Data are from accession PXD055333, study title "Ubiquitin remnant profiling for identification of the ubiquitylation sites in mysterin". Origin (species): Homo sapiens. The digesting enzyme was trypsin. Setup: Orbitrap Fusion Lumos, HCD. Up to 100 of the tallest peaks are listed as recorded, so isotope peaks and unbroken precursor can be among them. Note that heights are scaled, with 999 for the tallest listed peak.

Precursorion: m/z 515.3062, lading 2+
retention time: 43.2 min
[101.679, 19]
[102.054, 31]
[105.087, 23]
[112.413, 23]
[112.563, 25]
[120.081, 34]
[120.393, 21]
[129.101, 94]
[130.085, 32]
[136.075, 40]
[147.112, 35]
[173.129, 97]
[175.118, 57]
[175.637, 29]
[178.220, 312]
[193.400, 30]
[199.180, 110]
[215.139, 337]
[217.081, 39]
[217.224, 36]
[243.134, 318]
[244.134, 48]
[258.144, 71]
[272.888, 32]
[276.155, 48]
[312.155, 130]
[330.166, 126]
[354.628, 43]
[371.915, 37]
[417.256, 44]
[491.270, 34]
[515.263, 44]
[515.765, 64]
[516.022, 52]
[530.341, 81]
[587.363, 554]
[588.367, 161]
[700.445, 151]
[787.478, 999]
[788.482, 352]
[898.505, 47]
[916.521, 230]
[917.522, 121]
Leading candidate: IESIGLK(+114.04)R
How sure: 99%
Modified residues: a diglycine remnant of ubiquitin on K7
Mass error: +0.0 ppm
Cleavages seen: 7 of 7
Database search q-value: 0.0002
Source protein: PRA1 family protein 2 (PRAF2, O60831)
Protein's organism: Homo sapiens
Order not shown by the fragments: none
Interpreted peaks:
787.478 → y(6)
587.363 → y(4)
788.482 → y(6) M+1
215.139 → a(2)
243.134 → b(2)
916.521 → y(7)
588.367 → y(4) M+1
700.445 → y(5)
312.155 → b(3)-H2O
330.166 → b(3)
917.522 → y(7) M+1
530.341 → y(3)
258.144 → int. SIG
175.118 → y(1)
244.134 → b(2) M+1
898.505 → y(7)-H2O
417.256 → y(2)
217.081 → int. ES
102.054 → immonium E